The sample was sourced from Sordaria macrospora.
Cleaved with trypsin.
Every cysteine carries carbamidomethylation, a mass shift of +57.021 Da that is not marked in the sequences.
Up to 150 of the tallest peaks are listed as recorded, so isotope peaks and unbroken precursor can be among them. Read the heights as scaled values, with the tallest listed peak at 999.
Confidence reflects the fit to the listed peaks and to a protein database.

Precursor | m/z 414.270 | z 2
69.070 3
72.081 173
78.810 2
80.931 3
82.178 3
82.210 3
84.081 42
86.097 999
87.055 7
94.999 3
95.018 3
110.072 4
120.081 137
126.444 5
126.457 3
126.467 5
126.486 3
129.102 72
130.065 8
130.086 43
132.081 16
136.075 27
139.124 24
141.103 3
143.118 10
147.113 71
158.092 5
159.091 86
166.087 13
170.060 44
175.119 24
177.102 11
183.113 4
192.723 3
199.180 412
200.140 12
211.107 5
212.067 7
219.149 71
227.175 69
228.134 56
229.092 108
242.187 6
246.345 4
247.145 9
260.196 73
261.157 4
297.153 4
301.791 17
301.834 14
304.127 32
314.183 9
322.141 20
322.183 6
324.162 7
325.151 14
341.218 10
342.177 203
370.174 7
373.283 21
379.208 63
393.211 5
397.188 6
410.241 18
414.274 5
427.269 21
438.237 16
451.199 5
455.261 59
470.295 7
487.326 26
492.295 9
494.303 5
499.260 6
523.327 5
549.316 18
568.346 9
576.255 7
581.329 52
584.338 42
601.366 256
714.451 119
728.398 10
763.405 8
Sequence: LLNNLLK, 0.99
Modifications: none; Intensity explained: 72%; Bond coverage: 6 of 6; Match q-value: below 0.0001; Source protein: Beta-glucosidase cel3A (SMACR_04515, A0A8S8ZR20); Taxon: Sordaria macrospora; Measured neutral mass: 826.525 Da
Peak identities: 84.081 imm K-NH3, 86.097 imm L/I, 87.055 imm N, 129.102 y1-H2O, 130.086 y1-NH3, 147.113 y1, 199.180 a2, 200.140 LN-CO internal, 227.175 b2, 228.134 LN internal, 229.092 NN internal, 242.187 y2-H2O, 260.196 y2, 341.218 b3, 342.177 LNN internal, 373.283 y3, 414.274 p²⁺, 427.269 a4, 438.237 b4-NH3, 455.261 b4, 470.295 y4-NH3, 487.326 y4, 568.346 b5, 584.338 y5-NH3, 601.366 y5, 714.451 y6
Apparently also in the isolation window: WYKDVGLGFR [z=3] - 175.119 y1, 379.208 y3, 492.295 y4, 549.316 y5, 763.405 y7